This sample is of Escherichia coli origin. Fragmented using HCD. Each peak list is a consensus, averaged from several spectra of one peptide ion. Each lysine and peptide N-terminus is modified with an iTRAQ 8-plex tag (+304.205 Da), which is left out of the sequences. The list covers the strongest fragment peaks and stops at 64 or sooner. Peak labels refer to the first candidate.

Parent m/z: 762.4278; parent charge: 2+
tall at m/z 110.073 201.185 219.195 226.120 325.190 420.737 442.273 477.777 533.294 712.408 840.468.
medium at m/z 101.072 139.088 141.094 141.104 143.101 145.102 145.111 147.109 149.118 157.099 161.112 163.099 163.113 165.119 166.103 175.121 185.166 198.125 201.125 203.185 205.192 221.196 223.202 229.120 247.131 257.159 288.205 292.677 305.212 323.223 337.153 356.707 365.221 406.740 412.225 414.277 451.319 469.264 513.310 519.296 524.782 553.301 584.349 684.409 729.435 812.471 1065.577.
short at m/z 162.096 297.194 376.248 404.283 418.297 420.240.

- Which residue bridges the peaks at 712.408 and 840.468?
  A difference of 128.060 is observed; it matches glutamine (Q), residue mass 128.059.

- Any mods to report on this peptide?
  No modifications to list.

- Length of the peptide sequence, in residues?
  The peptide has 11 residues.

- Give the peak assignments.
  y2 +DI = 247.131, b1 +H = 442.273, b2 +A = 513.310, b3 +A = 584.349, b4 +Q = 712.408, b5 +Q = 840.468, b5++ = 420.737, b6++ +P = 469.264, b7 +Q = 1065.577, b7++ = 533.294, y2-H2O = 229.120, b5-NH3++ = 412.225, b7-NH3++ = 524.782, a1 = 414.277, a4 = 684.409, a5 = 812.471, internal-PQV = 325.190, internal-PQVLD = 553.301, Q immonium = 101.072, H immonium = 110.073, tag ion = 305.212

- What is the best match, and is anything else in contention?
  {"HAAQQPQVLDI": 0.99}

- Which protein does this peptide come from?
  Large ribosomal subunit protein uL13 (rplM, P0AA10), residues 132 to 142.

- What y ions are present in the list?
  y2.

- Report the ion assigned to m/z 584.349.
  m/z 584.349 = b3; the first 3 residues (HAA), charge 1+.